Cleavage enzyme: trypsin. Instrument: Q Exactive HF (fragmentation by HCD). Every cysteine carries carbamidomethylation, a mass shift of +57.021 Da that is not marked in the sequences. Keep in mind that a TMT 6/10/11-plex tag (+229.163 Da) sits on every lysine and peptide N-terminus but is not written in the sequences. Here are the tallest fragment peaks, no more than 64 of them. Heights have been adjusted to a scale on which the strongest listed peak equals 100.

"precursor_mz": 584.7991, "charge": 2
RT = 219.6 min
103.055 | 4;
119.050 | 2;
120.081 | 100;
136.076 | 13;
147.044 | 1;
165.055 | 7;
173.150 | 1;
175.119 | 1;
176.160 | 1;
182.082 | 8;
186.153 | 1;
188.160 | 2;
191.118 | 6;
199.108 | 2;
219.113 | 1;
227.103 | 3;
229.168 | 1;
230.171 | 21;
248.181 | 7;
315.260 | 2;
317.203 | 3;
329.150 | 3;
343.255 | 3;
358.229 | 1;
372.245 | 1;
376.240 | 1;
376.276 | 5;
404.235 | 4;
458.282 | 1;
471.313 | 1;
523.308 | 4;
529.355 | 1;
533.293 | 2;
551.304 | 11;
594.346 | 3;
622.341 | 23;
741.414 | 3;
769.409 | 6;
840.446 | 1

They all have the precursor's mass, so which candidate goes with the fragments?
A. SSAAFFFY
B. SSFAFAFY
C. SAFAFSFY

Answer B: SSFAFAFY. Matched b and y ions by option: 5 for A, 8 for B and 4 for C.

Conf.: 99%
Ions assigned: imm. F = 120.081, imm. Y = 136.076, y1+ = 182.082, int(FA-CO) = 191.118, int(FA) = 219.113, intact tag = 230.171, b1+ = 317.203, y2+ = 329.150, a2+ = 376.240, b2+ = 404.235, a3+ = 523.308, b3-H2O+ = 533.293, b3+ = 551.304, a4+ = 594.346, b4+ = 622.341, a5+ = 741.414, b5+ = 769.409, b6+ = 840.446